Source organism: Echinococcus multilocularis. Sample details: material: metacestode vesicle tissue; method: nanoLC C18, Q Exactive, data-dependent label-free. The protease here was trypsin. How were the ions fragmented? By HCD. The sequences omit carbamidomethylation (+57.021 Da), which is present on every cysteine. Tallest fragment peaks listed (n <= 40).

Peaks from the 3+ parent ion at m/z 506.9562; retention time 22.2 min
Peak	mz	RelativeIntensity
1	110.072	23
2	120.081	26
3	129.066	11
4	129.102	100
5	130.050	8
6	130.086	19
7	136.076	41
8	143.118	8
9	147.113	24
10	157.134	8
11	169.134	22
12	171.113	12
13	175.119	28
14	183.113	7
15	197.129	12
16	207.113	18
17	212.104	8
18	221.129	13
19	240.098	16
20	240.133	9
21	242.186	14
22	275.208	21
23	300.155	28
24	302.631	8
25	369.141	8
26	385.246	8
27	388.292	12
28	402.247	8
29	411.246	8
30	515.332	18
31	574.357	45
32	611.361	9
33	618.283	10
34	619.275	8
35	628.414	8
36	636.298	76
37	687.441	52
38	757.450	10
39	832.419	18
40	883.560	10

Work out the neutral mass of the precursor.
The expression (m/z − 1.00728) × 3 evaluates to 1517.847 Da.

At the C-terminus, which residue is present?
Lysine, i.e. K.

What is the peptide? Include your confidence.
KQSYEPVLGEIKK
Match confidence: 99%

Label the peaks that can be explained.
147.113 is y1; 275.208 is y2; 388.292 is y3; 574.357 is y5; 687.441 is y6; 883.560 is y8; 636.298 is b5; 832.419 is b7; 129.102 is y1-H2O; 130.086 is y1-NH3; 385.246 is y7-NH3++; 240.133 is b2-NH3; 120.081 is b2-H2O++; 618.283 is b5-H2O; 619.275 is b5-NH3; 143.118 is LG-CO internal; 169.134 is PV-CO internal; 171.113 is LG internal; 197.129 is PV internal; 242.186 is IK internal; 300.155 is LGE internal; 136.076 is imm(Y)

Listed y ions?
y1, y2, y3, y5, y6 and y8.

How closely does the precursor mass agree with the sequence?
Theoretical m/z = 506.9557, thus error = +0.9 ppm.

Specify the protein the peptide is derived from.
carnosine N-methyltransferase (EmuJ_001133300, A0A068YJY9), residues 138 to 150.

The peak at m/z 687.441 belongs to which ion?
The identity of the m/z 687.441 peak is y6: the last 6 residues (LGEIKK), charge 1+.